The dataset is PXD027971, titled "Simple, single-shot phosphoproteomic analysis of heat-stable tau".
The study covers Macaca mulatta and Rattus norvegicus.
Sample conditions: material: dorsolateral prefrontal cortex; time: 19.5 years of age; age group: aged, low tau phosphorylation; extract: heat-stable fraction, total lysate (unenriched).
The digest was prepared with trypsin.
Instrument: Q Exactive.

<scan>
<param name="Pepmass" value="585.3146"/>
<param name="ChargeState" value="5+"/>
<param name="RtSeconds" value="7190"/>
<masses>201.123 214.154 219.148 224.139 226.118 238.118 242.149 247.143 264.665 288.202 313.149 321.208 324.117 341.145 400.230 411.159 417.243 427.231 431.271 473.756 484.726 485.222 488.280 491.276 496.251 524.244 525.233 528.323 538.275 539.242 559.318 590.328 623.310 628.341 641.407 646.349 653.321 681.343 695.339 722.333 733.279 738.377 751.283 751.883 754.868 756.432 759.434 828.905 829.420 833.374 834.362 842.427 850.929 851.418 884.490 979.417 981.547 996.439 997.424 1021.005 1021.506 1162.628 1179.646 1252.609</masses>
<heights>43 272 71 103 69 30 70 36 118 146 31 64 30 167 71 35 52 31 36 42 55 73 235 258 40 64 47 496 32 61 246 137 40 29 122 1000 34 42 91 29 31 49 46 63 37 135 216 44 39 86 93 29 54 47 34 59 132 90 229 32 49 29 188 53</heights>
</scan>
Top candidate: QLPSAGPDKNLVTGDHIPTPQDLPQRK (prob. 0.90)
Mods: none; Error: +0.2 ppm; Intensity explained: 41%; Backbone bonds with an ion: 8 of 26; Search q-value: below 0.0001; Precursor neutral mass: 2921.537 Da
Interpreted peaks: 214.154 -> a2; 224.139 -> b2-H2O; 226.118 -> internal AGP; 242.149 -> b2; 264.665 -> y4++; 313.149 -> internal PSAG; 321.208 -> y5++; 341.145 -> internal PQD; 411.159 -> internal TGDH; 431.271 -> y3; 491.276 -> y8++; 496.251 -> b10-NH3++; 525.233 -> internal PSAGPD; 528.323 -> y4; 539.242 -> internal PTPQD; 590.328 -> y10++; 641.407 -> y5; 738.377 -> b15-H2O++; 756.432 -> y6; 884.490 -> y7; 981.547 -> y8; 1162.628 -> y10-NH3; 1179.646 -> y10